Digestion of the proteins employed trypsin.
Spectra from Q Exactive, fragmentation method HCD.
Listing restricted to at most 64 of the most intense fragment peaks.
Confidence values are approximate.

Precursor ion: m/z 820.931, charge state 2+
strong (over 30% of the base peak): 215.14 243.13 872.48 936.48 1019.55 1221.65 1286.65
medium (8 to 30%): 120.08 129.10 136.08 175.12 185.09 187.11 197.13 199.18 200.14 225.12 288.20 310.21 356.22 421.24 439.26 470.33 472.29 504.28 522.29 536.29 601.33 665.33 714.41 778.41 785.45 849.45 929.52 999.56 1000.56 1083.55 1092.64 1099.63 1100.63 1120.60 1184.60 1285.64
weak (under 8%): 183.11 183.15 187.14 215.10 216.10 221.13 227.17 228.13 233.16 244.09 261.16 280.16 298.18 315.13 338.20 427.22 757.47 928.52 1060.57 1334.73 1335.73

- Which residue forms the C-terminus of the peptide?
  Arginine, written R.

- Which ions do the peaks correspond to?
  a2 at 215.14; b2 at 243.13; y11-CH4SO at 1221.65; y8-CH4SO at 872.48; y8 at 936.48; y9-CH4SO at 1019.55; y11 M+1 at 1286.65; y11 at 1285.64; y10-CH4SO at 1120.60; y9 at 1083.55; y1 at 175.12; imm. F at 120.08; y10 at 1184.60; b2-H2O at 225.12; y7 at 849.45; y7-CH4SO at 785.45; y5 at 665.33; y6 at 778.41; y6-CH4SO at 714.41; b4-H2O at 439.26; b3 at 356.22; int LI-CO at 199.18; y4 at 536.29; y5-CH4SO at 601.33; y4-CH4SO at 472.29; y2 at 288.20; int LI at 227.17; y12-CH4SO M+1 at 1335.73; y12-CH4SO at 1334.73; b3-H2O at 338.20

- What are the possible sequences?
  ELITTFSALEM(ox)TLR
Probability correct: 99%